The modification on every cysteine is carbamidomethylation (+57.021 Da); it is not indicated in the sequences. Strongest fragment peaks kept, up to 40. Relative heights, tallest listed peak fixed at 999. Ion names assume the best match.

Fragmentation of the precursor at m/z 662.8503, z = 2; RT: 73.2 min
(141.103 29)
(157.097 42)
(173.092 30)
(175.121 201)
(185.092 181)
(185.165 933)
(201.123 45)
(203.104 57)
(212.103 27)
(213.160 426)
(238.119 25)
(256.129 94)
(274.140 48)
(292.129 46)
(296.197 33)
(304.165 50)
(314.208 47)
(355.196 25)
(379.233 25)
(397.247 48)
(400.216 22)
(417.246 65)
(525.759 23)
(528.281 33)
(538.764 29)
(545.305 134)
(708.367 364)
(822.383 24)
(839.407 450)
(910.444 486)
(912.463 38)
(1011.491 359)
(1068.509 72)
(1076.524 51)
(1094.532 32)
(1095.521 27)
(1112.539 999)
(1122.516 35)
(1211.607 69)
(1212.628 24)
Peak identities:
y1 +R 175.121
y2 +E 304.165
y3 +L 417.246
y4 +Q 545.305
y5 +Y 708.367
y6 +M 839.407
y7 +A 910.444
y8 +T 1011.491
y9 +T 1112.539
y10 +V 1211.607
b2 +LV 213.160
b3 +T 314.208
y3-NH3 400.216
y4-NH3 528.281
y6-NH3 822.383
y9-H2O 1094.532
y9-NH3 1095.521
b3-H2O 296.197
b4-H2O 397.247
a2 185.165
internal TA 173.092
internal TT-H2O 185.092
internal VT 201.123
internal TT 203.104
internal TTA-H2O 256.129
internal TTA 274.140
internal YQ 292.129
Sequences that fit: {"LVTTAMYQLER": "99%"}
PTMs: none; Calculated mass: 1323.6857 Da; Precursor error: +0.3 ppm; Intensity explained: 92%; Backbone bonds with an ion: 10 of 10; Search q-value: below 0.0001; Organism: Cupriavidus metallidurans; Precursor neutral mass: 1323.686 Da; Residues whose order the peaks leave open: none

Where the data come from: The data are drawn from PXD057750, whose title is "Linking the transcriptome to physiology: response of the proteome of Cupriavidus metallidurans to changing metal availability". The origin of the sample is Cupriavidus metallidurans CH34. Digested with trypsin. The spectra come from Orbitrap Exploris 480, and fragmentation was by HCD.